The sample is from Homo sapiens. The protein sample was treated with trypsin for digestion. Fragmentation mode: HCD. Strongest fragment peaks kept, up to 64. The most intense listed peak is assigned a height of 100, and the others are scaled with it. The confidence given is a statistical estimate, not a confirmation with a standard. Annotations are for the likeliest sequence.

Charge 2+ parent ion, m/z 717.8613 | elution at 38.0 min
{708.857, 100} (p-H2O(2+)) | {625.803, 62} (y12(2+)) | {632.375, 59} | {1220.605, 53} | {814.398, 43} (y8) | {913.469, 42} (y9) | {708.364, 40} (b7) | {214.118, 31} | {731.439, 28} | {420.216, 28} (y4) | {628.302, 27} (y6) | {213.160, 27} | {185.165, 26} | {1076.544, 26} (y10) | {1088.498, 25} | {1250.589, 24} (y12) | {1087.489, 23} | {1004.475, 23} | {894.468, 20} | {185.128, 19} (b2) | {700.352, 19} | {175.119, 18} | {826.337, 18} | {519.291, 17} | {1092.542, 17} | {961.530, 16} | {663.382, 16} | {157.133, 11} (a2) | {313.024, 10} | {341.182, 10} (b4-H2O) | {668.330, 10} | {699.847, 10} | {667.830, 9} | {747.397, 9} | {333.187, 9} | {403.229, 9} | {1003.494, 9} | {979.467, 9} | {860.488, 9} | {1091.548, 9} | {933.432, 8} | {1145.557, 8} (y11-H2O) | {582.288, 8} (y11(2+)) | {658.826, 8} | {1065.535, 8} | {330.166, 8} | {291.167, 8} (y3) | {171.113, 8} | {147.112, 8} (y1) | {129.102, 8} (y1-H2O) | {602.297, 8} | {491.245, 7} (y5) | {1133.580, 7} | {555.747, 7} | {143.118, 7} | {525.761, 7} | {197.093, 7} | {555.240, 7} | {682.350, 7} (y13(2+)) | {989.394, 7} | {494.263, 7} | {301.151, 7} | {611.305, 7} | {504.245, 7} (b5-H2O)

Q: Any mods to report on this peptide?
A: None to report.

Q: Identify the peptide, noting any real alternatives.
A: ALSSYVSVHAESGK, probability 0.99

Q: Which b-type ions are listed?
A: b2 and b7.

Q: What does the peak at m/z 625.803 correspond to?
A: The peak at m/z 625.803 belongs to y12(2+), i.e. the last 12 residues (SSYVSVHAESGK), charge 2+.